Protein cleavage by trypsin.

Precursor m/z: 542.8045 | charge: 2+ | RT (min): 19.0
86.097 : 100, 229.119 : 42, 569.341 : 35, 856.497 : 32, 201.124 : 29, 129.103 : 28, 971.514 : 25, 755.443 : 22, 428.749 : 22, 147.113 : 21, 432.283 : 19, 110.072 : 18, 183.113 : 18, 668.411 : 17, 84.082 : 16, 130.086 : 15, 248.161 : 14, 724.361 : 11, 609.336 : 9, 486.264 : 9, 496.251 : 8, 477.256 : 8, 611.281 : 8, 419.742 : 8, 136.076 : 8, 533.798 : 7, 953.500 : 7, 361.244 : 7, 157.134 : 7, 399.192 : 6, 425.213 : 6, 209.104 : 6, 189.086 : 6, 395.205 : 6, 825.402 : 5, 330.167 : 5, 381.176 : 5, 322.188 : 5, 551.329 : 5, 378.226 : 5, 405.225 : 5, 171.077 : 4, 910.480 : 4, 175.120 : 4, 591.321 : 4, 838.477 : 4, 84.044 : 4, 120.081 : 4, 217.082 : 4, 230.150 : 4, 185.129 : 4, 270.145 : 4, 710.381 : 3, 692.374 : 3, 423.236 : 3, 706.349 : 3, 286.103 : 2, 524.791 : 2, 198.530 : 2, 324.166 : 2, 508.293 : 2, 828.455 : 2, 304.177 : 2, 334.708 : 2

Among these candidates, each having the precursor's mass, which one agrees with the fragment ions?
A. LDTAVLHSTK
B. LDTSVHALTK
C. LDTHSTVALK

B, namely LDTSVHALTK. Matching the b and y ions to the spectrum gives 10 for A, 16 for B and 10 for C.

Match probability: 99%
Annotated peaks:
ion	m/z
imm. L/I	86.097
b2	229.119
y5	569.341
y8	856.497
a2	201.124
y1-18	129.103
y9	971.514
y7	755.443
y8^2	428.749
y1	147.113
y4	432.283
imm. H	110.072
y6	668.411
imm. K-17	84.082
y1-17	130.086
y2	248.161
b7	724.361
y9^2	486.264
y9-18^2	477.256
y8-18^2	419.742
parent-18^2	533.798
y9-18	953.500
y3	361.244
int. AL-28	157.134
b4-18	399.192
int. TSVH	425.213
int. HA	209.104
int. TS	189.086
int. SVHA	395.205
b3	330.167
int. HAL	322.188
y5-18	551.329
y7^2	378.226
int. TS-18	171.077
y8-18	838.477
int. DT	217.082
y2-18	230.150
int. AL	185.129
int. HALT	423.236
b7-18	706.349
int. SVH	324.166
y6^2	334.708